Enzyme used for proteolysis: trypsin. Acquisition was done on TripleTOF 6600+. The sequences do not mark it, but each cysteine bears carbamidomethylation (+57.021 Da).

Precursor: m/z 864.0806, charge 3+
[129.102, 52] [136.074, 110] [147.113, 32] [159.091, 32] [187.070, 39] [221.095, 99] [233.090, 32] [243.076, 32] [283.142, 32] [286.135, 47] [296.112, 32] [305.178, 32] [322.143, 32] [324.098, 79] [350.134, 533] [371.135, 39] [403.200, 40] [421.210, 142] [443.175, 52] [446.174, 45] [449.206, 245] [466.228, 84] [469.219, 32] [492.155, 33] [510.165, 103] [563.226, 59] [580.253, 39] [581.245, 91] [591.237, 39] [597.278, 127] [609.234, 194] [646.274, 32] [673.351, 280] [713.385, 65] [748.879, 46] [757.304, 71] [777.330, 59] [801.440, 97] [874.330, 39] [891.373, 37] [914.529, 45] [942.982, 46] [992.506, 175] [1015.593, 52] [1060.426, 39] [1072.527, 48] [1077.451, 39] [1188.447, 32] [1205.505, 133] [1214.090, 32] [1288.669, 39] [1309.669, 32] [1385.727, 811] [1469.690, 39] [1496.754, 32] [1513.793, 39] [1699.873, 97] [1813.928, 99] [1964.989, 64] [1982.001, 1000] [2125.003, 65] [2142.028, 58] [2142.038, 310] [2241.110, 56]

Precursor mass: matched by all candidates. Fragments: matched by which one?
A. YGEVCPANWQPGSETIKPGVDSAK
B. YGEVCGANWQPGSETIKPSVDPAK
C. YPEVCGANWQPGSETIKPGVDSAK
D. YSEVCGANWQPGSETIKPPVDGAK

A, namely YGEVCPANWQPGSETIKPGVDSAK. How many b and y ions does each candidate match? 24 for A, 10 for B, 17 for C and 2 for D.

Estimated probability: 99%
Assigned peaks:
| m/z | ion |
|---|---|
| 147.113 | y1 |
| 305.178 | y3 |
| 673.351 | y7 |
| 801.440 | y8 |
| 914.529 | y9 |
| 1015.593 | y10 |
| 1288.669 | y13 |
| 1385.727 | y14 |
| 1513.793 | y15 |
| 1699.873 | y16 |
| 1813.928 | y17 |
| 942.982 | y18^2 |
| 1982.001 | y19 |
| 2142.028 | y20 |
| 2241.110 | y21 |
| 1214.090 | y23^2 |
| 221.095 | b2 |
| 350.134 | b3 |
| 449.206 | b4 |
| 609.234 | b5 |
| 777.330 | b7 |
| 891.373 | b8 |
| 1077.451 | b9 |
| 1205.505 | b10 |
| 129.102 | y1-18 |
| 1496.754 | y15-17 |
| 748.879 | y15-17^2 |
| 1964.989 | y19-17 |
| 2125.003 | y20-17 |
| 874.330 | b8-17 |
| 1060.426 | b9-17 |
| 322.143 | a3 |
| 421.210 | a4 |
| 581.245 | a5 |
| 283.142 | internal PAN |
| 443.175 | internal CPAN |
| 446.174 | internal GEVC |
| 469.219 | internal PANW |
| 597.278 | internal PANWQ |
| 136.074 | Y immonium |
| 159.091 | W immonium |